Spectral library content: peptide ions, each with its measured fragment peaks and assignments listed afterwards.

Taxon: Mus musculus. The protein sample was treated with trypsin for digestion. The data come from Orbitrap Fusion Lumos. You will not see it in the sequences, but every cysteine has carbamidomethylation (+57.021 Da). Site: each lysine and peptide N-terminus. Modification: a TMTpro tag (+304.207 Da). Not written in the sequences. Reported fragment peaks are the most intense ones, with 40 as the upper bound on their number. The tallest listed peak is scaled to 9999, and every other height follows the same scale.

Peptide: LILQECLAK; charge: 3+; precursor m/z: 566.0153
120.081 : 732;
136.075 : 802;
201.123 : 862;
227.102 : 567;
229.118 : 486;
230.170 : 1525;
241.082 : 632;
242.150 : 604 LQ internal;
246.127 : 898;
258.108 : 598 QE internal;
305.214 : 1905 cleaved tag;
388.288 : 650;
390.303 : 716 a(1)+;
418.298 : 4021 b(1)+;
451.320 : 9999 y(1)+;
463.299 : 643;
491.293 : 1932;
522.357 : 7197 y(2)+;
530.379 : 554;
531.382 : 9174 b(2)+;
532.341 : 577;
548.315 : 4443;
548.373 : 1673;
562.352 : 1110;
580.362 : 4604;
635.440 : 2064 y(3)+;
644.466 : 6791 b(3)+;
652.398 : 568;
693.446 : 747;
724.360 : 630;
746.415 : 757;
772.524 : 2632 b(4)+;
774.410 : 4382;
795.471 : 750 y(4)+;
808.472 : 706;
901.566 : 2175 b(5)+;
924.513 : 492 y(5)+;
970.587 : 1137;
1002.519 : 3149;
1061.596 : 531 b(6)+
Certainty: confident, 99%